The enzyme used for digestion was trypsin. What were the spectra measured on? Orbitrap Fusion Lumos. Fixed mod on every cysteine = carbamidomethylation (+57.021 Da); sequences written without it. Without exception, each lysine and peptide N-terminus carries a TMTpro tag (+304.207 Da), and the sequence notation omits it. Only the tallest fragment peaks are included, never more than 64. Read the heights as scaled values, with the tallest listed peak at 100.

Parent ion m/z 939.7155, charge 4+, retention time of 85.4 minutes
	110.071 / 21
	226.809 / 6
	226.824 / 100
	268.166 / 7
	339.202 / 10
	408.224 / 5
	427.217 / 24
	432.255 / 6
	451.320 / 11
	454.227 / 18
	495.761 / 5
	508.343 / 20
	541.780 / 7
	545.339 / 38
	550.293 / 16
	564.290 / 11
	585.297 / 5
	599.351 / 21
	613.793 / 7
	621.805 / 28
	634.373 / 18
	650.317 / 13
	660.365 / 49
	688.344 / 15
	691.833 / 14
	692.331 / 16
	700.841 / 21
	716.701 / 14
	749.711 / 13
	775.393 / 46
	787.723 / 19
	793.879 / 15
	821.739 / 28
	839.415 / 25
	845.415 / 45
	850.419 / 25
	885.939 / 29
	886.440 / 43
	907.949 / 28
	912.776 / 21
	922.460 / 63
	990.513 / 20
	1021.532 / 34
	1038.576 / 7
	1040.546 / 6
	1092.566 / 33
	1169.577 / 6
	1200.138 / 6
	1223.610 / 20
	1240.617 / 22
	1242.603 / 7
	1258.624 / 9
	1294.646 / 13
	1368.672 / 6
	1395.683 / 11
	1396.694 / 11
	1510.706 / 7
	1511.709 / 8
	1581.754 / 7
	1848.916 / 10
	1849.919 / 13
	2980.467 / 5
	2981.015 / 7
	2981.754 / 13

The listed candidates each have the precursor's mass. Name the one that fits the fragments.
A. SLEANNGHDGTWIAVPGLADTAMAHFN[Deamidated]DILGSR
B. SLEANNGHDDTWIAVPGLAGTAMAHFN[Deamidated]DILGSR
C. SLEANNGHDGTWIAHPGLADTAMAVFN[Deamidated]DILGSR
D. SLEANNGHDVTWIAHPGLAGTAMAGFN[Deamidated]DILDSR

Option C: SLEANNGHDGTWIAHPGLADTAMAVFN[Deamidated]DILGSR.

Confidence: 0.99
Assigned peaks: 110.071 [immonium H], 268.166 [int PGL], 339.202 [int PGLA], 432.255 [y4], 454.227 [int PGLAD], 545.339 [y5], 564.290 [b8^2+], 621.805 [b9^2+], 634.373 [b3], 650.317 [b10^2+], 660.365 [y6], 691.833 [b11-H2O^2+], 692.331 [b11-NH3^2+], 700.841 [b11^2+], 775.393 [y7], 787.723 [b20^3+], 793.879 [b12^2+], 839.415 [y16-NH3^2+], 850.419 [b13^2+], 885.939 [b14^2+], 886.440 [b14^2+ isotope], 922.460 [y8], 990.513 [b7], 1021.532 [y9], 1092.566 [y10], 1169.577 [y22-H2O^2+], 1223.610 [y11], 1242.603 [b9], 1294.646 [y12], 1395.683 [y13], 1396.694 [y13 isotope], 1510.706 [y14], 1511.709 [y14 isotope], 1581.754 [y15], 1848.916 [y18], 1849.919 [y18 isotope]